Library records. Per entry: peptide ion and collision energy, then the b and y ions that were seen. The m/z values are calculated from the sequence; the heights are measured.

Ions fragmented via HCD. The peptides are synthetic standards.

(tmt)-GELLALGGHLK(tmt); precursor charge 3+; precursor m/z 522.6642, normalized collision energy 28
> 313.713 799 <y(3)²⁺>
> 342.224 350 <y(4)²⁺>
> 370.734 599 <y(5)²⁺>
> 376.276 829 <y(1)>
> 427.276 310 <y(6)²⁺>
> 462.795 160 <y(7)²⁺>
> 489.360 999 <y(2)>
> 529.318 190 <b(3)>
> 539.316 939 <b(9)²⁺>
> 595.858 310 <b(10)²⁺>
> 626.419 230 <y(3)>
> 642.402 340 <b(4)>
> 683.440 140 <y(4)>
> 713.440 859 <b(5)>
> 740.462 380 <y(5)>
> 826.524 270 <b(6)>
> 883.545 250 <b(7)>
> 940.567 519 <b(8)>

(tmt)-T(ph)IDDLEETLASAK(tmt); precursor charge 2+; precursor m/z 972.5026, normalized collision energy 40
> 376.276 999 <y(1)>
> 411.184 300 <b(1)>
> 447.313 509 <y(2)>
> 534.345 739 <y(3)>
> 605.382 579 <y(4)>
> 639.295 100 <b(3)>
> 718.466 260 <y(5)>
> 754.322 120 <b(4)>
> 819.514 330 <y(6)>
> 948.556 270 <y(7)>
> 996.449 70 <b(6)>
> 1077.599 240 <y(8)>
> 1190.683 230 <y(9)>
> 1305.710 150 <y(10)>
> 1420.737 110 <y(11)>

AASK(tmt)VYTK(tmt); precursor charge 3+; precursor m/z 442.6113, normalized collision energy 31
> 143.081 130 <b(2)>
> 230.114 40 <b(3)>
> 294.189 50 <b(4)²⁺>
> 343.724 130 <b(5)²⁺>
> 376.276 480 <y(1)>
> 425.255 40 <b(6)²⁺>
> 477.323 999 <y(2)>
> 548.860 70 <y(5)²⁺>
> 587.371 490 <b(4)>
> 592.376 220 <y(6)²⁺>
> 640.387 919 <y(3)>
> 686.440 110 <b(5)>
> 739.455 160 <y(4)>

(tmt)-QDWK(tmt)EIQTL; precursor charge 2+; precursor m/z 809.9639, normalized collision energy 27
> 132.102 20 <y(1)>
> 233.150 30 <y(2)>
> 358.229 120 <b(1)>
> 361.208 40 <y(3)>
> 473.256 490 <b(2)>
> 508.800 90 <b(4)²⁺>
> 573.321 320 <b(5)²⁺>
> 629.863 480 <b(6)²⁺>
> 659.335 40 <b(3)>
> 693.893 999 <b(7)²⁺>
> 744.417 619 <b(8)²⁺>
> 960.593 40 <y(6)>
> 1145.635 40 <b(5)>
> 1146.672 270 <y(7)>
> 1258.720 50 <b(6)>
> 1261.699 80 <y(8)>

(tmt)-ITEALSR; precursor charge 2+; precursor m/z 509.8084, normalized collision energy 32
> 175.119 999 <y(1)>
> 262.151 70 <y(2)>
> 343.254 430 <b(1)>
> 444.302 110 <b(2)>
> 446.272 539 <y(4)>
> 573.345 589 <b(3)>
> 575.315 110 <y(5)>
> 644.382 889 <b(4)>
> 676.362 719 <y(6)>
> 757.466 819 <b(5)>
> 844.498 519 <b(6)>

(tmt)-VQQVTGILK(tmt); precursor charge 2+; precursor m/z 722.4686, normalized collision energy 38
> 329.239 909 <b(1)>
> 330.236 120 <y(4)²⁺>
> 376.276 999 <y(1)>
> 430.294 30 <y(6)²⁺>
> 457.297 659 <b(2)>
> 489.360 659 <y(2)>
> 558.353 70 <y(8)²⁺>
> 585.356 809 <b(3)>
> 602.444 130 <y(3)>
> 659.465 460 <y(4)>
> 684.424 500 <b(4)>
> 760.513 689 <y(5)>
> 785.472 240 <b(5)>
> 842.493 390 <b(6)>
> 859.581 290 <y(6)>
> 955.577 360 <b(7)>
> 987.640 180 <y(7)>
> 1068.661 190 <b(8)>
> 1115.699 260 <y(8)>